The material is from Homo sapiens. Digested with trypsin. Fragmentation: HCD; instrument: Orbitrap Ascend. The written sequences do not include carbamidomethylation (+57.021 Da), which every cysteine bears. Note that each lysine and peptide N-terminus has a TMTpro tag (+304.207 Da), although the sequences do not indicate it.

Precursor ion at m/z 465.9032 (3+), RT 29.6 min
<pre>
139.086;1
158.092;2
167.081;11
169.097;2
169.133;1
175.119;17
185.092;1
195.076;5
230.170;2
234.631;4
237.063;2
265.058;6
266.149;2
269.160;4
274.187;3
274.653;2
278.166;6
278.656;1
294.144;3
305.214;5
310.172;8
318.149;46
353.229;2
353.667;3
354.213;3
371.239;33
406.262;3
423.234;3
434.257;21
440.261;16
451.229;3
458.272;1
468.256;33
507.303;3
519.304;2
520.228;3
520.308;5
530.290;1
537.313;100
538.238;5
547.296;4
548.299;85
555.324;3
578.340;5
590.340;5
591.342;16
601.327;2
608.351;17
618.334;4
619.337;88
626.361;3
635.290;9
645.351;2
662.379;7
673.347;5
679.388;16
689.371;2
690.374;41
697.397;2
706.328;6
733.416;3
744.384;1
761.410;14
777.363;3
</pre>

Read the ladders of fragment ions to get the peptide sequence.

The precursor's neutral mass is 1394.688 Da, given m/z 465.9032 and charge 3+.

Here is the y series, read from the C-terminus and starting from water plus a proton (19.018):
y1 175.119: +156.101 = R
y2 274.187: +99.068 = V
y3 371.239: +97.052 = P
y4 538.238: +166.999 = S(+79.97)
y5 635.290: +97.052 = P
y6 706.328: +71.038 = A
y7 777.363: +71.035 = A
The gap from the last y ion to the whole peptide (MH+) is 618.33, which corresponds to perhaps Q + W, after taking off the terminal +304.21 (order unknown)

b-ion ladder, read starting at the N-terminus, from a single proton (1.007):
b1 434.257: +433.250 = E with the terminal +304.21
b2 548.299: +114.042 = N
b3 619.337: +71.038 = A
b4 690.374: +71.037 = A
b5 761.410: +71.036 = A

Answer: the peptide is ENAAAPS[Phospho]PVR, with calculated mass 1394.688 Da.

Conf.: firm
Peak annotations: 158.092: y1-NH3, 169.097: int. AP, 175.119: y1, 237.063: int. PS[Phospho]-CO, 265.058: int. PS[Phospho], 269.160: y5-H3PO4 2+, 274.187: y2, 305.214: intact tag, 318.149: y5 2+, 353.229: y3-H2O, 353.667: y6 2+, 354.213: y3-NH3, 371.239: y3, 406.262: a1, 434.257: b1, 440.261: y4-H3PO4, 520.228: y4-H2O, 520.308: a2, 530.290: b2-H2O, 537.313: y5-H3PO4, 538.238: y4, 548.299: b2, 591.342: a3, 601.327: b3-H2O, 608.351: y6-H3PO4, 619.337: b3, 635.290: y5, 662.379: a4, 673.347: b4-NH3, 679.388: y7-H3PO4, 690.374: b4, 706.328: y6, 733.416: a5, 744.384: b5-NH3, 761.410: b5, 777.363: y7